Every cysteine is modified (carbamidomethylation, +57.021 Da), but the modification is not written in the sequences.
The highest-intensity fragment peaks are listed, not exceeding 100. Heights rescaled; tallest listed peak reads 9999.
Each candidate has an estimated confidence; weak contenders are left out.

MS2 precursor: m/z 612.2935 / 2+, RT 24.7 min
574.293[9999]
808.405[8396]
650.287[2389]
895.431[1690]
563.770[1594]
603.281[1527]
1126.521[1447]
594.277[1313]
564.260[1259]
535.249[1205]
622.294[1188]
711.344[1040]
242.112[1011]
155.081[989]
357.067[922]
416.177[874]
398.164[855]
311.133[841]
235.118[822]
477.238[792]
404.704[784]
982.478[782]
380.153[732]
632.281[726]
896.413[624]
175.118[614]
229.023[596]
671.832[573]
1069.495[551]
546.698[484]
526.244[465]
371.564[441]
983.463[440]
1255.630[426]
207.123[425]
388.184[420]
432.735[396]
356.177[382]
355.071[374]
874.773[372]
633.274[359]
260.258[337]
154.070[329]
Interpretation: PGSSSPHPGTGSR
How sure: 99%
Elemental formula: C49H78N18O19; Monoisotopic mass: 1222.5691 Da; Precursor mass error: +2.8 ppm; Matched intensity: 81%; Backbone bonds with an ion: 9 of 12; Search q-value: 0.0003; Taxon: Homo sapiens; Observed mass: 1222.572 Da; Termini: one end was not made by the enzyme
Fragment ions:
y6: 574.293
y8: 808.405
b7: 650.287
y9: 895.431
y12^2: 563.770
prec-H2O^2: 603.281
y12: 1126.521
y11^2: 535.249
a7: 622.294
y7: 711.344
b3: 242.112
b2: 155.081
b5: 416.177
b5-H2O: 398.164
b4-H2O: 311.133
internal PH: 235.118
y5: 477.238
y8^2: 404.704
y10: 982.478
b7-H2O: 632.281
y1: 175.118
y11: 1069.495
y11-H2O^2: 526.244
internal PH-CO: 207.123
a5: 388.184
y7^2: 356.177

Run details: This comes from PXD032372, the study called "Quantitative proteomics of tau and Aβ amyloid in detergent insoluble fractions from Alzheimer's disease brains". Sample origin: Homo sapiens. Experimental condition: material: frontal cortex; clinical group: Alzheimer's disease. The digestion used trypsin. The peptide ions were fragmented by HCD; the mass spectrometer was Orbitrap Eclipse.